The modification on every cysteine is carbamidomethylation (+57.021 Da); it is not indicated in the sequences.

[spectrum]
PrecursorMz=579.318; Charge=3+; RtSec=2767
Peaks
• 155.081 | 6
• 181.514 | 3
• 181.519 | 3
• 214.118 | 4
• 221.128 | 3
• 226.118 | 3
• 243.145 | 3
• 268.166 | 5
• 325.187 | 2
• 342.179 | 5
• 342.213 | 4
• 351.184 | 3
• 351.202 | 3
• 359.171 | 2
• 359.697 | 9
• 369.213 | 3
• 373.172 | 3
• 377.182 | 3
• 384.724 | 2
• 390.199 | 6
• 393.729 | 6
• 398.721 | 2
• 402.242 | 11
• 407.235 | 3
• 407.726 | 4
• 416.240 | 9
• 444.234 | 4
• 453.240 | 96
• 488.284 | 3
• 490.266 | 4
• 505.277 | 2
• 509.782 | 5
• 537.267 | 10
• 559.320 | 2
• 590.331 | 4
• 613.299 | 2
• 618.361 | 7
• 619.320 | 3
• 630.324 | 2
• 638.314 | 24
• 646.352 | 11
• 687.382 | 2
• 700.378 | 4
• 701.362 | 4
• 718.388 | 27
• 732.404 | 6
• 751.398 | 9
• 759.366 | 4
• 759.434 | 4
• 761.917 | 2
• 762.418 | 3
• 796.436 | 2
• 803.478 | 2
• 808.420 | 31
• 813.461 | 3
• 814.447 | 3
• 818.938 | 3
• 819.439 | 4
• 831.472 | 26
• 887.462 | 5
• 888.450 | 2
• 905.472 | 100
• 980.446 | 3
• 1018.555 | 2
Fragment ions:
390.20,y(3)+
537.27,y(4)+
638.31,y(5)+
751.40,y(6)+
808.42,y(7)+
905.47,y(8)+
453.24,y(8)++
1018.56,y(9)+
509.78,y(9)++
761.92,y(13)++
818.94,y(14)++
214.12,b(2)+
342.21,b(3)+
590.33,b(5)+
718.39,b(6)+
359.70,b(6)++
831.47,b(7)+
416.24,b(7)++
373.17,y(3)-NH3+
887.46,y(8)-H2O+
888.45,y(8)-NH3+
444.23,y(8)-H2O++
325.19,b(3)-NH3+
700.38,b(6)-H2O+
701.36,b(6)-NH3+
351.18,b(6)-NH3++
813.46,b(7)-H2O+
814.45,b(7)-NH3+
407.24,b(7)-H2O++
407.73,b(7)-NH3++
803.48,a(7)+
155.08,internal PG
243.15,internal NK
268.17,internal LPG
359.17,internal FTQ-H2O
369.21,internal PGLT
377.18,internal FTQ
490.27,internal FTQL
505.28,internal KFTQ
630.32,internal PGLTFN
762.42,y(13)++ iso1
819.44,y(14)++ iso1
Peptide matches: {"VNKFTQLPGLTFNEK": 0.99}
Chemical formula: C80H126N20O23; Theoretical neutral mass: 1734.9305 Da; Intensity explained: 83%; Cleavages seen: 11 of 14; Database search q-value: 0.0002; From protein: Uncharacterized protein (CHLRE_17g719600v5, A8JIK3); Protein's organism: Chlamydomonas reinhardtii; Measured neutral mass: 1734.932 Da

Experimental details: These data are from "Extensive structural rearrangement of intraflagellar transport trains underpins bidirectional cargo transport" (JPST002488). The analysed material came from Chlamydomonas reinhardtii. Sample conditions: strain: CC-4422 (dhc1b-3, mt+); genotype: dhc1b-3 temperature-sensitive dynein-2 heavy chain mutant; material: cilia; treatment: 34 °C for 10 hours, in situ DSSO cross-linking; medium: Tris-acetate-phosphate (TAP); extract: DSSO cross-linked peptides, size exclusion chromatography fraction; fraction: SEC C4. The peptides result from digestion with trypsin. Instrument used: Orbitrap Eclipse.